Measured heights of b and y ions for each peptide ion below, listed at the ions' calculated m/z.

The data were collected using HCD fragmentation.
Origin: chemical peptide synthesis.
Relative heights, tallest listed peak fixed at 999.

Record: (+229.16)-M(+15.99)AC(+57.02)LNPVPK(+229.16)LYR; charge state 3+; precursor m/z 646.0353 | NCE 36
175.12=190 y(1)
338.18=30 y(2)
377.21=40 b(1)
448.24=40 b(2)
451.27=30 y(3)
453.29=170 y(5)^2
551.35=260 y(7)^2
608.27=160 b(3)
608.37=70 y(8)^2
664.92=50 y(9)^2
721.36=100 b(4)
743.42=50 b(9)^2
744.93=60 y(10)^2
780.45=260 y(11)^2
799.96=40 b(10)^2
835.40=310 b(5)
881.49=20 b(11)^2
905.58=999 y(5)
1004.65=40 y(6)
1031.52=10 b(7)
1101.70=340 y(7)
1215.74=100 y(8)
1328.83=40 y(9)
1488.86=20 y(10)
1559.89=30 y(11)

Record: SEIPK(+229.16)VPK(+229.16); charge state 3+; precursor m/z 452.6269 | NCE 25
217.08=370 b(2)
237.17=100 y(2)^2
330.17=90 b(3)
376.28=40 y(1)
392.74=30 b(5)^2
442.28=60 b(6)^2
465.33=30 y(4)^2
473.33=679 y(2)
513.86=999 y(5)^2
570.40=80 y(6)^2
572.40=30 y(3)
883.55=20 b(6)

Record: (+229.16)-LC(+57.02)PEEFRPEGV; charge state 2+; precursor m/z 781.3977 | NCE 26
343.25=480 b(1)
401.20=340 y(4)
503.28=460 b(2)
557.30=40 y(5)
581.30=669 b(7)^2
610.27=70 y(10)^2
694.35=999 b(9)^2
704.37=689 y(6)
722.86=80 b(10)^2
729.38=220 b(4)
833.42=170 y(7)
858.42=669 b(5)
1005.49=50 b(6)
1059.51=290 y(9)
1219.54=270 y(10)

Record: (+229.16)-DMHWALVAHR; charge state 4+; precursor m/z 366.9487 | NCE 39
156.59=170 y(2)^2
175.12=689 y(1)
192.11=50 y(3)^2
241.65=10 y(4)^2
307.15=290 b(3)^2
312.18=350 y(2)
345.20=809 b(1)
383.21=689 y(3)
400.19=460 b(4)^2
435.71=529 b(5)^2
476.24=529 b(2)
482.28=240 y(4)
492.25=30 b(6)^2
595.37=80 y(5)
613.30=999 b(3)
666.40=110 y(6)
799.38=20 b(4)
870.41=20 b(5)

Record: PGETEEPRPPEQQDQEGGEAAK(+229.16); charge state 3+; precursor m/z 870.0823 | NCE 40
155.08=999 b(2)
284.12=699 b(3)
376.28=999 y(1)
385.17=250 b(4)
447.31=949 y(2)
514.21=130 b(5)
518.35=869 y(3)
643.26=130 b(6)
647.39=210 y(4)
704.41=340 y(5)
740.31=50 b(7)
761.44=989 y(6)
856.92=120 y(14)^2
890.48=320 y(7)
896.41=230 b(8)
924.41=80 b(16)^2
983.49=480 y(16)^2
1018.54=240 y(8)
1112.54=60 y(18)^2
1133.56=160 y(9)
1219.56=160 b(11)
1256.09=70 y(21)^2
1347.62=100 b(12)
1518.72=70 y(12)
1590.70=150 b(14)

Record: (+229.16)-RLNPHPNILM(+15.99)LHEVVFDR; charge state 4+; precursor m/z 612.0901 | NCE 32
175.12=575 y(1)
307.20=91 b(3)^2
353.54=212 b(7)^3
355.73=61 b(4)^2
391.23=212 b(8)^3
424.26=605 b(5)^2
428.93=91 b(9)^3
437.21=151 y(3)
451.23=424 y(7)^2
477.94=272 b(10)^3
507.77=30 y(8)^2
529.81=242 b(7)^2
533.62=121 y(13)^3
536.28=394 y(4)
561.32=242 b(12)^3
581.29=61 y(9)^2
586.35=394 b(8)^2
604.34=575 b(13)^3
613.40=61 b(3)
635.35=757 y(5)
637.36=242 b(14)^3
637.83=61 y(10)^2
642.89=394 b(9)^2
670.38=151 b(15)^3
694.37=61 y(11)^2
716.41=666 b(10)^2
719.40=91 b(16)^3
751.40=61 y(12)^2
757.75=303 b(17)^3
764.39=999 y(6)
772.95=394 b(11)^2
799.92=757 y(13)^2
841.48=30 b(12)^2
847.51=242 b(5)
901.45=394 y(7)
1014.54=182 y(8)
1161.57=61 y(9)

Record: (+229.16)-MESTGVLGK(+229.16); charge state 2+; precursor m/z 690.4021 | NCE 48
361.21=999 b(1)
376.28=400 y(1)
433.30=649 y(2)
490.25=849 b(2)
546.38=370 y(3)
577.29=380 b(3)
645.45=60 y(4)
678.33=270 b(4)
702.47=90 y(5)
735.35=749 b(5)
803.52=40 y(6)
834.42=160 b(6)
890.55=30 y(7)
947.51=30 b(7)
1019.59=10 y(8)

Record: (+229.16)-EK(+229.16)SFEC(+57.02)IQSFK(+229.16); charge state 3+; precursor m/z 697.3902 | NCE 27
262.18=30 y(2)^2
358.74=90 b(2)^2
359.21=60 b(1)
369.72=60 y(4)^2
376.28=310 y(1)
402.26=70 b(3)^2
426.26=20 y(5)^2
475.79=180 b(4)^2
506.28=20 y(6)^2
523.34=310 y(2)
540.31=500 b(5)^2
610.38=759 y(3)
620.33=949 b(6)^2
676.87=999 b(7)^2
738.43=569 y(4)
740.90=859 b(8)^2
784.41=230 b(9)^2
851.52=110 y(5)
857.95=60 b(10)^2
866.48=60 y(10)^2
1011.55=90 y(6)
1079.61=40 b(5)
1140.59=40 y(7)
1239.64=30 b(6)
1352.73=30 b(7)

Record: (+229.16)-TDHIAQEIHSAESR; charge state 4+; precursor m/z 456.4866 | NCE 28
175.12=40 y(1)
262.15=350 y(2)
292.16=689 b(3)^2
343.66=300 y(6)^2
348.70=190 b(4)^2
384.22=160 b(5)^2
391.19=130 y(3)
400.21=160 y(7)^2
425.56=100 b(9)^3
446.24=729 b(2)
448.25=340 b(6)^2
454.57=50 b(10)^3
459.90=40 y(12)^3
462.23=210 y(4)
464.73=60 y(8)^2
478.25=20 b(11)^3
512.77=639 b(7)^2
521.27=40 b(12)^3
528.76=90 y(9)^2
549.26=809 y(5)
550.28=260 b(13)^3
564.28=799 y(10)^2
569.31=70 b(8)^2
583.30=999 b(3)
620.82=140 y(11)^2
686.32=320 y(6)
696.39=50 b(4)
767.42=50 b(5)
799.41=110 y(7)
928.45=100 y(8)
1024.53=20 b(7)

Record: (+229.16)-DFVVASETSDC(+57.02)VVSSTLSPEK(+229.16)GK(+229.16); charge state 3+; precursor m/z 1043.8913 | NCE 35
345.20=400 b(1)
376.28=839 y(1)
395.78=290 y(3)^2
433.30=290 y(2)
492.27=440 b(2)
508.83=400 y(5)^2
552.34=330 y(6)^2
591.33=759 b(3)
608.89=170 y(7)^2
690.40=809 b(4)
702.93=250 y(9)^2
746.44=270 y(10)^2
761.44=669 b(5)
790.56=160 y(3)
795.98=210 y(11)^2
848.47=400 b(6)
925.53=190 y(13)^2
977.51=689 b(7)
1016.65=999 y(5)
1078.56=300 b(8)
1103.68=629 y(6)
1270.17=150 y(20)^2
1280.62=340 b(10)
1317.81=210 y(8)
1404.85=160 y(9)
1491.88=370 y(10)